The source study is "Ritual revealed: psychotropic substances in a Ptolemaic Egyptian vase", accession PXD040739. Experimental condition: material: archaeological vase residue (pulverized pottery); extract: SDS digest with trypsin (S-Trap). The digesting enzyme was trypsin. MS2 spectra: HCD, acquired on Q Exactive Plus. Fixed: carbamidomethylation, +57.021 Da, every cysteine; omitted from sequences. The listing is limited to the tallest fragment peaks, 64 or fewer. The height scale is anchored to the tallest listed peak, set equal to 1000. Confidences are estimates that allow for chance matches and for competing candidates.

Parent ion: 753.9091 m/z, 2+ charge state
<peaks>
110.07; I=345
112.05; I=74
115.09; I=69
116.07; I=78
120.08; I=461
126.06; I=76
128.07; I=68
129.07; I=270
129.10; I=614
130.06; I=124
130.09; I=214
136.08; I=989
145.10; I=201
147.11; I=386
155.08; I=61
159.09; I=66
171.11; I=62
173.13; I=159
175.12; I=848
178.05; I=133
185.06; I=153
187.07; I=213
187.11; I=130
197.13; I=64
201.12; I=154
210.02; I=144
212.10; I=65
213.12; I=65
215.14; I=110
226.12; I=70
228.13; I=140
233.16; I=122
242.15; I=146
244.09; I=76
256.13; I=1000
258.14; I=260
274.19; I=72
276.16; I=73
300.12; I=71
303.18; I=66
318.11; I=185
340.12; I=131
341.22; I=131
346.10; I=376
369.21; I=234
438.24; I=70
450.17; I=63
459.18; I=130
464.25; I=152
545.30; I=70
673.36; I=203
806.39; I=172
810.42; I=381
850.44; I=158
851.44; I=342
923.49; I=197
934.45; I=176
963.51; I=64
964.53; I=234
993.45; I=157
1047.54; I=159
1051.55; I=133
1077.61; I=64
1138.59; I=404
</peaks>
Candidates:
* (+27.99)-VQISQLHQEIQR 90%
Mods: formylation on the N-terminus
Formula: C64H107N21O21
Monoisotopic mass: 1505.7950 Da
Precursor mass error: +5.7 ppm
Intensity explained: 33%
Bonds covered: 10 of 11
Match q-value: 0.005
Peak identities:
110.07	immonium H
128.07	b1
175.12	y1
228.13	a2
256.13	b2
303.18	y2
341.22	a3
369.21	b3
438.24	b4-H2O
545.30	y4
673.36	y5
810.42	y6
923.49	y7
1051.55	y8
1138.59	y9